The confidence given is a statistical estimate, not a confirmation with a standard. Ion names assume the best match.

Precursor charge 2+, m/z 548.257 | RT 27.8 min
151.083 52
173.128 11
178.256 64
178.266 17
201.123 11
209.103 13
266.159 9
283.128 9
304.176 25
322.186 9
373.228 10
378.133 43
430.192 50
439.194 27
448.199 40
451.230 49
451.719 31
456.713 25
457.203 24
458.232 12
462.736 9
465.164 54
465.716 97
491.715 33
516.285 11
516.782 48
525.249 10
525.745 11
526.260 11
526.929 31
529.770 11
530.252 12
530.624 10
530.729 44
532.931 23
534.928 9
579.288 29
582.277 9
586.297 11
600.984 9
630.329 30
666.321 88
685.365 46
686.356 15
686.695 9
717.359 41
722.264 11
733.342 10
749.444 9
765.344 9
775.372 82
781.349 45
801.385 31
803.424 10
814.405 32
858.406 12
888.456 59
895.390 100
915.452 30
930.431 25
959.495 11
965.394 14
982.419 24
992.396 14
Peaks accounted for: 451.230 y(3) +REF | 579.288 y(4) +Q | 666.321 y(5) +S | 781.349 y(6) +D | 895.390 y(7) +N | 448.199 y(7)^2 | 982.419 y(8) +S | 491.715 y(8)^2 | 201.123 b(2) +LS | 430.192 b(4) +ND | 801.385 b(7) +SQR | 930.431 b(8) +E | 465.716 b(8)^2 | 439.194 y(7)-H2O^2 | 965.394 y(8)-NH3 | 456.713 b(8)-H2O^2 | 457.203 b(8)-NH3^2 | 173.128 a(2)
Rank 1: LSNDSQREF
Reliability: 99%
Monoisotopic mass: 1094.4993 Da | Intensity explained: 41% | Backbone bonds with an ion: 8 of 8 | From protein: Protein CBFA2T2 (CBFA2T2, O43439) | Residues: 416-424

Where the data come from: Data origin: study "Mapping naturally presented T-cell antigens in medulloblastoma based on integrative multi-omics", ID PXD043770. Species: Homo sapiens. Recorded for this sample: material: brain tumor tissue; clinical group: medulloblastoma; extract: HLA class I immunoprecipitation (W6/32). Prep note: protease digestion skipped. Spectra from Orbitrap Fusion Lumos, fragmentation method CID.